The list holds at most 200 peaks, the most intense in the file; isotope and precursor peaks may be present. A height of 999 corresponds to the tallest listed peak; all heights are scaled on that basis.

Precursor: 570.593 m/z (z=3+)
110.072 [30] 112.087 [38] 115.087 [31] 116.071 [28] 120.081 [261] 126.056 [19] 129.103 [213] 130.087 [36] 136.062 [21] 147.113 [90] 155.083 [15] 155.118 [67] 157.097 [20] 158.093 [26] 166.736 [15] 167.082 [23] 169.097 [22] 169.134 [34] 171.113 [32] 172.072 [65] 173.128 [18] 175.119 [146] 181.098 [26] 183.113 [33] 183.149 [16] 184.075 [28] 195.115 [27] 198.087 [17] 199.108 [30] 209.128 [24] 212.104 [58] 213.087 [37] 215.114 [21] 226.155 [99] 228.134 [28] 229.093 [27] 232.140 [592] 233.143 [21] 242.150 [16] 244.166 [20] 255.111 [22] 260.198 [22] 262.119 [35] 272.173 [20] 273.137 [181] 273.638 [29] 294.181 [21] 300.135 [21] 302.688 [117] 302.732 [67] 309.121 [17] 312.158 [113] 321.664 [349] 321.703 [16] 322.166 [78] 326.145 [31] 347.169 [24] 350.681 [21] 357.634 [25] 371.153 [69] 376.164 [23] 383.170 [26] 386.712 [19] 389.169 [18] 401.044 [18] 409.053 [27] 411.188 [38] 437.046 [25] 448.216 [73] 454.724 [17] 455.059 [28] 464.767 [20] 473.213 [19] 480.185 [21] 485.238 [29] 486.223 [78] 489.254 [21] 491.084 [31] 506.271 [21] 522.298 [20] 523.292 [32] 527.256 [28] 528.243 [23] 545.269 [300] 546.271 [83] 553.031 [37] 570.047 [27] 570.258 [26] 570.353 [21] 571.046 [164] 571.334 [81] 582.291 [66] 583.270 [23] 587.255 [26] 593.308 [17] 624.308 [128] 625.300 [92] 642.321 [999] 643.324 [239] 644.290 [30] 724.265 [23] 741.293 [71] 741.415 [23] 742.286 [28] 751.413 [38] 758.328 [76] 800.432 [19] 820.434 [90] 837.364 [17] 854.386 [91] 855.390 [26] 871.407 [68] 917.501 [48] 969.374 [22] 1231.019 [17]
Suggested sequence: GNT[+79.9663]QNFNLVPPTDGR, 99%
Modified residues: phosphorylation on T3 | Molecular formula: C69H109N22O27P | Calculated mass: 1708.7570 Da | Explained intensity: 59% | Bonds covered: 8 of 14 | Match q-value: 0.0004 | Species: Neurospora crassa | Order not shown by the fragments: G1-N2, T3-L8
Labelled peaks: 175.12 y1 +R | 232.14 y2 +G | 347.17 y3 +D | 448.22 y4 +T | 545.27 y5 +P | 273.14 y5^2 | 642.32 y6 +P | 321.66 y6^2 | 172.07 b2 +GN | 969.37 b8 | 158.09 y1-NH3 | 215.11 y2-NH3 | 527.26 y5-H2O | 528.24 y5-NH3 | 624.31 y6-H2O | 625.30 y6-NH3 | 255.11 b3-H3PO4 | 383.17 b4-H3PO4 | 758.33 b7-H3PO4 | 871.41 b8-H3PO4 | 855.39 precursor^2 | 171.11 internal-PT-CO | 181.10 internal-PT-H2O | 195.12 internal-PP | 199.11 internal-PT | 228.13 internal-NL | 262.12 internal-NF | 294.18 internal-VPP | 376.16 internal-NFN | 411.19 internal-PPTD | 112.09 R-NH3 immonium | 120.08 F immonium | 233.14 y2+i | 273.64 y5^2+i | 322.17 y6^2+i | 546.27 y5+i | 643.32 y6+i

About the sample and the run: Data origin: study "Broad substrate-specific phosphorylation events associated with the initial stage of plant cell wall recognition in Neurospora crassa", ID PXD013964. The sample analysed here came from Neurospora crassa. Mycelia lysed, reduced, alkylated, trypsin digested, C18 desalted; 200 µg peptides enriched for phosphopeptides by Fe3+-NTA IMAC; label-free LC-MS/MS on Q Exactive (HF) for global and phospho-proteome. Sample details: strain: FGSC 2489; genotype: wild type; medium: Vogel's salts, pre-grown on 2% sucrose; treatment: glucomannodextrins; dose: 2 mM; time: 2 minute; extract: IMAC phosphopeptide enrichment. Digested with trypsin.